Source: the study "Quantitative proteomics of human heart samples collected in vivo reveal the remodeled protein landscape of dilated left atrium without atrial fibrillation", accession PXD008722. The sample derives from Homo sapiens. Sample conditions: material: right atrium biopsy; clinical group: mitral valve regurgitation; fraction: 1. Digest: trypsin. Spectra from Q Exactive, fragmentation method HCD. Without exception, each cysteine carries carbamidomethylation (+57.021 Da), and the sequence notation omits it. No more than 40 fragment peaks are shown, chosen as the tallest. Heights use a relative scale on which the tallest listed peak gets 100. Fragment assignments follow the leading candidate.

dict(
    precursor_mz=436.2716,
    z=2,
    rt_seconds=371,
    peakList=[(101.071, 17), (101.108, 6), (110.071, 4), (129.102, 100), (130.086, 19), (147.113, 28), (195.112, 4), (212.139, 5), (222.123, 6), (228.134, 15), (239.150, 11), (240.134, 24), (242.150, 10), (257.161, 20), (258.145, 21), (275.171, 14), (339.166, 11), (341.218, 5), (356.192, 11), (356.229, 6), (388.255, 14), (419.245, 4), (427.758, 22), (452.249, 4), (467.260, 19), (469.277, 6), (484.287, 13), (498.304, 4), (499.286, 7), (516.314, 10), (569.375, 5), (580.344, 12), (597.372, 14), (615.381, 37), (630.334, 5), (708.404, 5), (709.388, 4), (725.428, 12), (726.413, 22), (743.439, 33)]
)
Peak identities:
- y1, 147.113
- y2, 275.171
- y3, 388.255
- y4, 516.314
- y5, 615.381
- y6, 743.439
- b2, 257.161
- b3, 356.229
- b4, 484.287
- b5, 597.372
- b6, 725.428
- y1-H2O, 129.102
- y1-NH3, 130.086
- y2-NH3, 258.145
- y4-H2O, 498.304
- y4-NH3, 499.286
- y6-NH3, 726.413
- b2-H2O, 239.150
- b2-NH3, 240.134
- b4-NH3, 467.260
- b5-NH3, 580.344
- b6-NH3, 708.404
- a1, 101.108
- a5, 569.375
- prec-NH3^2+, 427.758
- internal-QV, 228.134
- internal-QI, 242.150
- internal-VQI, 341.218
- internal-QVQ, 356.192
- internal-QVQI, 469.277
- Q immonium, 101.071
Top candidate: KQVQIQK
Assignment confidence: high
Modifications: none | Intensity explained: 92% | Cleavages seen: 6 of 6 | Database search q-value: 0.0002 | Protein's organism: Homo sapiens | Neutral mass: 870.529 Da | Order not shown by the fragments: none